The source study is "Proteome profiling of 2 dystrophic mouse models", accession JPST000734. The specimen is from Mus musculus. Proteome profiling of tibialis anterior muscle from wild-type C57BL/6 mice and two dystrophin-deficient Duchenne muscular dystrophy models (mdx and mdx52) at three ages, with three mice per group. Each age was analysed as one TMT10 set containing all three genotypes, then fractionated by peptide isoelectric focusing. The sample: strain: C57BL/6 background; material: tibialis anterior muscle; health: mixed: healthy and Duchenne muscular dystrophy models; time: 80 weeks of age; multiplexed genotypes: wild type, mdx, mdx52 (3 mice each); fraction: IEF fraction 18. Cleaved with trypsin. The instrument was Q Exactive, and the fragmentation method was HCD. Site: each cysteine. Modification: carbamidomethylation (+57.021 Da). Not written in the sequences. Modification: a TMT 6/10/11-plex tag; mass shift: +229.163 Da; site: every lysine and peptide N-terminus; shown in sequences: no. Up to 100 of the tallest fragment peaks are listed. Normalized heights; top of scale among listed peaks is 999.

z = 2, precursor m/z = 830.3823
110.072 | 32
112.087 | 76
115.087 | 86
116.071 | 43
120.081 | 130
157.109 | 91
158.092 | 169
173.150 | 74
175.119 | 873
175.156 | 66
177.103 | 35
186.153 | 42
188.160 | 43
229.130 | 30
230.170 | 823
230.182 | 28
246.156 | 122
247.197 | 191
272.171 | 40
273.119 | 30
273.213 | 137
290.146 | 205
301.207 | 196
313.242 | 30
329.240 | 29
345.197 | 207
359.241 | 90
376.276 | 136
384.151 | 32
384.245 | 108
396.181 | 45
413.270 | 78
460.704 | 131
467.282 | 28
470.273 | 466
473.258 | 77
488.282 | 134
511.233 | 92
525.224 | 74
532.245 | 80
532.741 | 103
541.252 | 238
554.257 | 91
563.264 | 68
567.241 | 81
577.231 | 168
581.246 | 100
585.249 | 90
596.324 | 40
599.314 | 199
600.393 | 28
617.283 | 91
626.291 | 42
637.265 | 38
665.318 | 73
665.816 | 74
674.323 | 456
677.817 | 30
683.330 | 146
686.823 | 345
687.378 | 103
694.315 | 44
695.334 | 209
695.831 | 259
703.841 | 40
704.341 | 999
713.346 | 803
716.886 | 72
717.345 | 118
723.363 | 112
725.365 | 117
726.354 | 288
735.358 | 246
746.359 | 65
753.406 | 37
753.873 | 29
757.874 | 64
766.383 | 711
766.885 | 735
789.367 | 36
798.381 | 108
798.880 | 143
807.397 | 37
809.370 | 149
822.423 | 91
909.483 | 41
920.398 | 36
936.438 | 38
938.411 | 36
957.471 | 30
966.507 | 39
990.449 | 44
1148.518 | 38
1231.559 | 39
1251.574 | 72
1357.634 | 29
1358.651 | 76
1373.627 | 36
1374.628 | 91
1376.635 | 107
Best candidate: AM(+15.99)M(+15.99)EEIAGFEDR
How sure: 0.90
Next best: n/a
Formula: C66[13C]4H111N16[15N]O25S2
Explained intensity: 23%
Bonds covered: 6 of 11
Protein: Nesprin-1 (Syne1, Q6ZWR6)
Location: 3966-3977
Organism: Mus musculus
Residues the ladder does not order: M2-E4, A7-E10
Ions assigned: 112.087: immonium R-NH3, 120.081: immonium F, 157.109: y1-H2O, 158.092: y1-NH3, 175.119: y1, 230.170: cleaved tag, 273.119: y2-NH3, 273.213: a1, 290.146: y2, 301.207: b1, 384.245: b2-CH4SO, 694.315: y6, 789.367: b5-CH4SO, 798.381: precursor-CH4SO++, 798.880: precursor-CH4SO++ 13C, 807.397: y7, 936.438: y8, 1148.518: y10-CH4SO